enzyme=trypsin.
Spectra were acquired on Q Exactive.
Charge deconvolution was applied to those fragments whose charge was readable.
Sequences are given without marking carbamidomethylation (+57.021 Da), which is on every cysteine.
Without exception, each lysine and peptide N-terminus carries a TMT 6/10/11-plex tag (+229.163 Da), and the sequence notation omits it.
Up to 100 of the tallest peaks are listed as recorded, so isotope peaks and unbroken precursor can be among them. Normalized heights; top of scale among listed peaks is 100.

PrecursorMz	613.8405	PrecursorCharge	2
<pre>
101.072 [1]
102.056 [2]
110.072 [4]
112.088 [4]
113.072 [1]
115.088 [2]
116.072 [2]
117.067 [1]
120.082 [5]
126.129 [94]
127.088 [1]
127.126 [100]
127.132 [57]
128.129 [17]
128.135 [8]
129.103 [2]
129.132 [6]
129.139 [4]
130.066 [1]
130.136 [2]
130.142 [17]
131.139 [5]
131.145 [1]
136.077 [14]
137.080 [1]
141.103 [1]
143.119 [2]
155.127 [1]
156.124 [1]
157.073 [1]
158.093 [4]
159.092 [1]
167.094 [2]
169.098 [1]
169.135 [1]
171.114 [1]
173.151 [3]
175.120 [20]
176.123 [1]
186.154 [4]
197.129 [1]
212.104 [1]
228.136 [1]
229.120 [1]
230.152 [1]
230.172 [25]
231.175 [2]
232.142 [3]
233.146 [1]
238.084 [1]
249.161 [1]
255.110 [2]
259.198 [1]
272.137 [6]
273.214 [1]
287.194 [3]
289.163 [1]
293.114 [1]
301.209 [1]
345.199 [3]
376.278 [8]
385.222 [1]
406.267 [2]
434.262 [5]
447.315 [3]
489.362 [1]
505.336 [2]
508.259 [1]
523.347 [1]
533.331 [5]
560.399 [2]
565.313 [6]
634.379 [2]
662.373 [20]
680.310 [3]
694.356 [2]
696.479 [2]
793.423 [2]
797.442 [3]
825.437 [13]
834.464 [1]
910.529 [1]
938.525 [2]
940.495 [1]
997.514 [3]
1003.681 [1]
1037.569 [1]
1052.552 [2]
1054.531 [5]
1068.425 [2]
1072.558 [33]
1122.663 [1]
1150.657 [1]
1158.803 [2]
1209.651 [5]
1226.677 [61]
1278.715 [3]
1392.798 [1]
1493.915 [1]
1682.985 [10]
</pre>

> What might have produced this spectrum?
GFVEYINR (confidence 99%)

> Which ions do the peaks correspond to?
ion	m/z
imm. E	102.056
imm. R-NH3	112.088
imm. F	120.082
reporter	126.129
reporter	127.126
reporter	127.132
reporter	128.129
reporter	128.135
reporter	129.132
reporter	129.139
reporter	130.136
reporter	130.142
reporter	131.139
reporter	131.145
imm. Y	136.077
imm. Y M+1	137.080
y1-NH3	158.093
y1	175.120
y1 M+1	176.123
whole tag	230.172
whole tag M+1	231.175
a1	259.198
y2-NH3	272.137
b1	287.194
y2	289.163
y3-NH3	385.222
a2	406.267
b2	434.262
a3	505.336
b3	533.331
y4	565.313
a4	634.379
b4	662.373
y5	694.356
y6	793.423
a5	797.442
b5	825.437
a6	910.529
b6	938.525
y7	940.495
precursor	1226.677